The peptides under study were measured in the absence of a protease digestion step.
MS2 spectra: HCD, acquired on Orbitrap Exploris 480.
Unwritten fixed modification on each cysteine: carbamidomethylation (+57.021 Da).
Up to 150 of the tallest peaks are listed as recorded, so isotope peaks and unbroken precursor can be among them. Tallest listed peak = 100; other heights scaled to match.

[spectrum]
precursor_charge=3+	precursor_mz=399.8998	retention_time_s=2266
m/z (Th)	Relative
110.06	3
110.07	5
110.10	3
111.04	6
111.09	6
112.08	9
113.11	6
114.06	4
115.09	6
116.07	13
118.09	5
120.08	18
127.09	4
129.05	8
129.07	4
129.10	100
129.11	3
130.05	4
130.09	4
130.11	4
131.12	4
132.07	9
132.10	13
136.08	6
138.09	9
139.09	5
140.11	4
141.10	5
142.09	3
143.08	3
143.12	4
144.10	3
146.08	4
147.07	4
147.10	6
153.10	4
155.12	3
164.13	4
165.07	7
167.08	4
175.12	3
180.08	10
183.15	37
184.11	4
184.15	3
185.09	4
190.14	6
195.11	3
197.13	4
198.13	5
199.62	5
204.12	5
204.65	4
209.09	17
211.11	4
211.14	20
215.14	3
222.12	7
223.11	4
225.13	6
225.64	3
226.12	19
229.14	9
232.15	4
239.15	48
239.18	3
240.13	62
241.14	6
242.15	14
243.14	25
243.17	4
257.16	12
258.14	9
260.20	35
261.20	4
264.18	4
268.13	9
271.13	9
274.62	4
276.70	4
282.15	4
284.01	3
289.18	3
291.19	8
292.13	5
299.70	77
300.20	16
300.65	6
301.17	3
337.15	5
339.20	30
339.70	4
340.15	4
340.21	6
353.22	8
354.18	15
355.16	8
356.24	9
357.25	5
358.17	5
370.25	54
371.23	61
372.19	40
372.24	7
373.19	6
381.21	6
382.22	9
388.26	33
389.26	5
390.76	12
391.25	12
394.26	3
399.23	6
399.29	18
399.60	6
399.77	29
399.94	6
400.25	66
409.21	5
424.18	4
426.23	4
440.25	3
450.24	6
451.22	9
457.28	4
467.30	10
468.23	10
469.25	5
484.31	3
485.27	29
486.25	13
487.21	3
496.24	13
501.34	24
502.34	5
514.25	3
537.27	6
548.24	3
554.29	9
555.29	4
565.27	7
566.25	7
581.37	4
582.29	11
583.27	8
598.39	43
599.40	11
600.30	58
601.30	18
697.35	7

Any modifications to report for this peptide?
No, there is none to report.

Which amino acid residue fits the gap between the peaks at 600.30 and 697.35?
Spacing 97.05 -> proline (P), residue mass 97.05.

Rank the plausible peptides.
NKELDPIQKL
Probability correct: 0.99
Runners-up: none close

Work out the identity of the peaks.
132.10: y1, 260.20: y2, 388.26: y3, 501.34: y4, 598.39: y5, 299.70: y5++, 243.14: b2, 372.19: b3, 485.27: b4, 600.30: b5, 300.65: b5++, 697.35: b6, 243.17: y2-NH3, 370.25: y3-H2O, 371.23: y3-NH3, 484.31: y4-NH3, 581.37: y5-NH3, 291.19: y5-NH3++, 226.12: b2-NH3, 354.18: b3-H2O, 355.16: b3-NH3, 582.29: b5-H2O, 583.27: b5-NH3, 457.28: a4, 339.20: int PIQ, 486.25: int KELD, 261.20: y2 iso1, 300.20: y5++ iso1, 340.21: int PIQ iso1, 373.19: b3 iso1, 389.26: y3 iso1, 502.34: y4 iso1, 599.40: y5 iso1, 601.30: b5 iso1

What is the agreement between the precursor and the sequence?
The deviation from the calculated m/z of 399.8994 is +0.9 ppm.

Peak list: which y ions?
y1, y2, y3, y4 and y5.